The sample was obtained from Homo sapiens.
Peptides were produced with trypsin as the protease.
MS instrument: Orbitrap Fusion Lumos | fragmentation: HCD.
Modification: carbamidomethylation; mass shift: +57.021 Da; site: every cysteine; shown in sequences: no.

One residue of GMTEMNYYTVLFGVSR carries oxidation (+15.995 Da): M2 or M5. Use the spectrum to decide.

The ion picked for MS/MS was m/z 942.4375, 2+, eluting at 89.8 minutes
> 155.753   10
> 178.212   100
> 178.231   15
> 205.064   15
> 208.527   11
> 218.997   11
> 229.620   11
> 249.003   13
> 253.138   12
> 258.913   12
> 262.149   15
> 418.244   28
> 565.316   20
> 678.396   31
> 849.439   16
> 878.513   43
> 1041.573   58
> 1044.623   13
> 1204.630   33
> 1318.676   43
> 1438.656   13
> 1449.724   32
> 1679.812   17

b2 at 205.064, y12 at 1449.724 and y14 at 1679.812: consistent with M2, not with M5. The site of modification is M2; the peptide is GM(ox)TEMNYYTVLFGVSR.

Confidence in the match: secure
Explained peaks:
mz,ion
262.149,y2
418.244,y4
565.316,y5
678.396,y6
878.513,y8
1041.573,y9
1204.630,y10
1318.676,y11
1449.724,y12
1679.812,y14
205.064,b2